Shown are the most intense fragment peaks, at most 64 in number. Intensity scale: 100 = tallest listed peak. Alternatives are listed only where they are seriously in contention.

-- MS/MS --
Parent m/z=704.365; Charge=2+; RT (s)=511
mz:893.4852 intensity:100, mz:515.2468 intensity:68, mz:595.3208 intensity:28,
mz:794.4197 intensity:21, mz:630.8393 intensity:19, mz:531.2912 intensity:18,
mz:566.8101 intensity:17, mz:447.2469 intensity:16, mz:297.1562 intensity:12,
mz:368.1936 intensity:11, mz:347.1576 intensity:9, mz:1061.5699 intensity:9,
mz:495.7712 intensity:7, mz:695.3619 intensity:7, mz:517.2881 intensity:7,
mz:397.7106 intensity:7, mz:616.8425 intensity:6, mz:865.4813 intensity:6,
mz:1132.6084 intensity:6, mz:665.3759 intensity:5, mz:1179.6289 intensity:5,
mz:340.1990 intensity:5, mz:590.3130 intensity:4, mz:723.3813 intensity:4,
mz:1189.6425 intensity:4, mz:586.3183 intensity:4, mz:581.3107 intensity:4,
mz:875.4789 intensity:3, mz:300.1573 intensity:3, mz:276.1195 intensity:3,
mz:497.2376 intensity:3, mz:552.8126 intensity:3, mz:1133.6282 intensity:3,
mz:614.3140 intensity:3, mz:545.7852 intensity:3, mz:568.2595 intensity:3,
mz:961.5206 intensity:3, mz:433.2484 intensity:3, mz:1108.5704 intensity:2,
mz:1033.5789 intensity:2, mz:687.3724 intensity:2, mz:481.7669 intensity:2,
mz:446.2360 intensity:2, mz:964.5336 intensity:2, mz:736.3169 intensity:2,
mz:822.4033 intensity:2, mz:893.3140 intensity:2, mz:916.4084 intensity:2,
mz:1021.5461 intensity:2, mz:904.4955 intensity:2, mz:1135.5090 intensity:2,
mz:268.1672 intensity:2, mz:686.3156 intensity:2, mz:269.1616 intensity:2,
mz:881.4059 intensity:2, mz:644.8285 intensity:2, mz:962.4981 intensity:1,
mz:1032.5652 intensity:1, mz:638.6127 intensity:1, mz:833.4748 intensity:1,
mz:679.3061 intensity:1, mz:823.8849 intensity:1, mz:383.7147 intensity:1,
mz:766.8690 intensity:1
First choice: VEASGK[Methyl]HAVPAAGAE
Confidence: strong, 90%
Competing matches: none close
Molecular formula: C60H98N18O21; Calculated mass: 1406.7154 Da; Intensity explained: 84%; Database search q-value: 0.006; Protein match: Serine/threonine protein kinase (MXAN_0871, Q1DDZ1); Protein positions: 566-580; Taxon: Myxococcus xanthus; Residues whose order the peaks leave open: V1-E2
Annotation: 268.17 -> AVP internal, 276.12 -> y3, 297.16 -> PAAG internal, 300.16 -> b3, 347.16 -> y4, 368.19 -> PAAGA internal, 397.71 -> b8++, 447.25 -> b9++, 495.77 -> b10++, 497.24 -> y6-H2O, 515.25 -> y6, 531.29 -> b11++, 545.79 -> y12-H2O++, 566.81 -> b12++, 581.31 -> y13-H2O++, 586.32 -> b6, 590.31 -> y13++, 595.32 -> b13++, 614.31 -> y7, 630.84 -> b14++, 695.36 -> prec-H2O++, 723.38 -> b7, 794.42 -> b8, 822.40 -> y9, 875.48 -> b9-H2O, 893.49 -> b9, 964.53 -> y10, 1021.55 -> y11, 1033.58 -> a11, 1061.57 -> b11, 1108.57 -> y12, 1132.61 -> b12, 1179.63 -> y13, 1189.64 -> b13

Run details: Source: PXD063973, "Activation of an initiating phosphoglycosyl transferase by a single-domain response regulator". Sample from Myxococcus xanthus DK 1622. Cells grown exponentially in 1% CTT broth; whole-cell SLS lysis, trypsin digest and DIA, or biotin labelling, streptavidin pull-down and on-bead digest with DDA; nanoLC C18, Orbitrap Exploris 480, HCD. Conditions of this sample: strain: DK1622 background; material: cells. The digesting enzyme was trypsin. Instrument: Orbitrap Exploris 480 (fragmentation by HCD).